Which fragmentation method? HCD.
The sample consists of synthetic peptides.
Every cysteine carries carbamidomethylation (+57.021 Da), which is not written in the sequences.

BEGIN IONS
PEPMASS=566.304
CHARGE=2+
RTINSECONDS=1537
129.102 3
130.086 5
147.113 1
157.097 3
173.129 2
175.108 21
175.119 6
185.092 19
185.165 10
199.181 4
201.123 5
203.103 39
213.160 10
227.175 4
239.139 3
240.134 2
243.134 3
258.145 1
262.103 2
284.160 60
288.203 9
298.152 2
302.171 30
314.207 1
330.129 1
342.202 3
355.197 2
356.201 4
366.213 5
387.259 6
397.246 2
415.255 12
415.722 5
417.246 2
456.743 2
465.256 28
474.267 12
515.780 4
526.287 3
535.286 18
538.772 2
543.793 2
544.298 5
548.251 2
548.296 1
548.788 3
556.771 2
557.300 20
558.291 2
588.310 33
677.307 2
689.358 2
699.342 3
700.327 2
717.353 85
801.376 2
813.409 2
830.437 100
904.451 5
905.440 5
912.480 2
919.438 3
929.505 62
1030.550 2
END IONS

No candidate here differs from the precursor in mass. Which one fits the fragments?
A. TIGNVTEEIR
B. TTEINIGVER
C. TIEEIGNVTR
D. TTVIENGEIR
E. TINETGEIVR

D, sequence TTVIENGEIR. b and y ions matched: 5 for A, 6 for B, 3 for C, 16 for D and 3 for E.

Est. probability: 0.99
Marked peaks: 830.437 -> y7; 717.353 -> y6; 929.505 -> y8; 284.160 -> b3-H2O; 203.103 -> b2; 588.310 -> y5; 302.171 -> b3; 465.256 -> y8++; 175.108 -> a2; 557.300 -> precursor-H2O++; 185.092 -> b2-H2O; 474.267 -> y4; 415.255 -> b4; 185.165 -> VI-CO internal; 213.160 -> VI internal; 288.203 -> y2; 175.119 -> y1; 387.259 -> a4; 415.722 -> y7++; 544.298 -> b5; 201.123 -> TV internal; 515.780 -> y9++; 526.287 -> b5-H2O; 699.342 -> y6-H2O; 342.202 -> VIE internal; 243.134 -> IE internal; 173.129 -> TV-CO internal; 397.246 -> b4-H2O; 417.246 -> y3; 456.743 -> y8-NH3++; 700.327 -> y6-NH3; 1030.550 -> y9; 813.409 -> y7-NH3; 912.480 -> y8-NH3; 314.207 -> TVI internal